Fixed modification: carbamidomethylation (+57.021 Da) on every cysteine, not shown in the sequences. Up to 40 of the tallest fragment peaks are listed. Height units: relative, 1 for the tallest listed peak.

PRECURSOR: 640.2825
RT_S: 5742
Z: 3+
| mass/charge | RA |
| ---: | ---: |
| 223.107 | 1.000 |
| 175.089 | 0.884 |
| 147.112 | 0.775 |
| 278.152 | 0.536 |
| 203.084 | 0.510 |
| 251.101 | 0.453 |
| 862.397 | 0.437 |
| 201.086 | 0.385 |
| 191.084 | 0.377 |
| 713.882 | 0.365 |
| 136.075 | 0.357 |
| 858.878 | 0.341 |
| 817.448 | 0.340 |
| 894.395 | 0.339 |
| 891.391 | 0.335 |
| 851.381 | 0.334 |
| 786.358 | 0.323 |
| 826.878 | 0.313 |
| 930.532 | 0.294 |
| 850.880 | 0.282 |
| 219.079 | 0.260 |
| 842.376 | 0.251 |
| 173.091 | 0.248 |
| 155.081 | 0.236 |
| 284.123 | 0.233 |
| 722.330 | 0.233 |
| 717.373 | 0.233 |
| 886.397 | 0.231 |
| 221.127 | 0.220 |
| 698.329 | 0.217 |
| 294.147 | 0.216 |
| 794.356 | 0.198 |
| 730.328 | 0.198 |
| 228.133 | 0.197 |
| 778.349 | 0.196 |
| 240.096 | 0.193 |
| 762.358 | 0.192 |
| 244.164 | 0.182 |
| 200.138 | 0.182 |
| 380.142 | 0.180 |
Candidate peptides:
* MAEQAERYEDM[+15.9949]ASLMK	moderate, 70%
* MAEQAERYEDMASLM[+15.9949]K	very weak, 15%
* M[+15.9949]AEQAERYEDMASLMK	very weak, 5%
Protein: 14-3-3 domain-containing protein (ywhaz, A0A671TNW1) | Organism: Sparus aurata
Ion assignments, assuming the first: a2 (175.09), y1 (147.11), y2 (278.15), b2 (203.08), y15-CH4SO 2+ (862.40), imm Y (136.08), y14 2+ (858.88), y15 2+ (894.40), y14-CH4SO 2+ (826.88), y12-CH4SO 2+ (698.33), y13 2+ (794.36), y12 2+ (730.33), y13-CH4SO 2+ (762.36)

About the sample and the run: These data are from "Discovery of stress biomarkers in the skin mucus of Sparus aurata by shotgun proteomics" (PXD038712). Sample origin: Sparus aurata. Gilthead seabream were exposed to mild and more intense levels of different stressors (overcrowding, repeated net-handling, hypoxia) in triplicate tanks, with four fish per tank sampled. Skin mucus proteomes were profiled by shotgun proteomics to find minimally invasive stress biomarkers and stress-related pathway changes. Conditions of this sample: material: skin mucus; treatment: hypoxia. Enzymatic digestion was performed using trypsin. The data come from Q Exactive.